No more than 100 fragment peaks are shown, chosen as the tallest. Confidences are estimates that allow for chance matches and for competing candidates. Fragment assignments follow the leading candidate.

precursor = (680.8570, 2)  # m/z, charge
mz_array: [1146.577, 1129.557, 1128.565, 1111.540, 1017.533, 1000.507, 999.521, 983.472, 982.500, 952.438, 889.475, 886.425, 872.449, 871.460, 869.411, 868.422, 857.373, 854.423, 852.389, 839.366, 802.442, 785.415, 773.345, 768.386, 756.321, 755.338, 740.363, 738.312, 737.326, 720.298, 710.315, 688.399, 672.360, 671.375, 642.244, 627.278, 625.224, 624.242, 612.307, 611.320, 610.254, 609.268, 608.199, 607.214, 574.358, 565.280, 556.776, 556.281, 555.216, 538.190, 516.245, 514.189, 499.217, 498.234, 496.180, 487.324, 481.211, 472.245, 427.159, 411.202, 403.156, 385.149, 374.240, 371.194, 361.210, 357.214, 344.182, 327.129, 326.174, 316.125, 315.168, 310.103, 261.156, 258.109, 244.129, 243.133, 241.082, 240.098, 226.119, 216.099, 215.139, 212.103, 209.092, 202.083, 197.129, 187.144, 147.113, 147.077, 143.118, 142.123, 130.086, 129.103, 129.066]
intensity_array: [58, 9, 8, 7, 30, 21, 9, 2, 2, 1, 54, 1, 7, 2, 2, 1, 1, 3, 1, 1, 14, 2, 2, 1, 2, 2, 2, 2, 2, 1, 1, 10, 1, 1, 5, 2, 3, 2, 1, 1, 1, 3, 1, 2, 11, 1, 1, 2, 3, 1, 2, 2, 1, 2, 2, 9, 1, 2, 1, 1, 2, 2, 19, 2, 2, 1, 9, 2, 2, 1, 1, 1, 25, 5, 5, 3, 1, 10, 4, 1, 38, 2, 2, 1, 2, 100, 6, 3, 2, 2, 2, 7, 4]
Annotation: y1 +K 147.113, y2 +N 261.156, y3 +L 374.240, y4 +L 487.324, y5 +S 574.358, y6 +N 688.399, y7 +N 802.442, y8 +S 889.475, y9 +Q 1017.533, y10 +E 1146.577, b2 +TL 215.139, b3 +E 344.182, b4 +Q 472.245, y1-H2O 129.103, y1-NH3 130.086, y2-NH3 244.129, y3-NH3 357.214, y6-NH3 671.375, y7-NH3 785.415, y8-H2O 871.460, y8-NH3 872.449, y9-H2O 999.521, y9-NH3 1000.507, y10-H2O 1128.565, y10-NH3 1129.557, y10-NH3 2+ 565.280, b2-H2O 197.129, b3-H2O 326.174, b8-NH3 857.373, a2 187.144, int(SN) 202.083, int(QS) 216.099, int(EQ-H2O) 240.098, int(LE) 243.133, int(EQ) 258.109, int(NSL) 315.168, int(SNN) 316.125, int(LEQ) 371.194, int(SNNS) 403.156
Best match: TLEQSNNSLLNK (prob. 99%)
Theoretical neutral mass: 1359.6994 Da | Precursor error: +0.0 ppm | Intensity explained: 82% | Backbone bonds with an ion: 10 of 11 | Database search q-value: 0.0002 | Species: Trichoplusia ni | Order taken from the database: T1-L2

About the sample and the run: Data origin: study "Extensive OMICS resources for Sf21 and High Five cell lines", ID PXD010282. Organisms in this study: Spodoptera frugiperda and Trichoplusia ni. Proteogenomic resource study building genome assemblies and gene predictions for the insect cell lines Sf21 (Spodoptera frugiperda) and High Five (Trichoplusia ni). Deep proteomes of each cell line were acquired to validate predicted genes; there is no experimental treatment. The sample: strain: High Five; material: cells; extract: tryptic peptides, high pH reversed-phase prefractionated; method: MaxQuant Andromeda peak list, HCD FTMS. Proteins were digested with trypsin. Note that fragments of known charge are reported as if singly charged.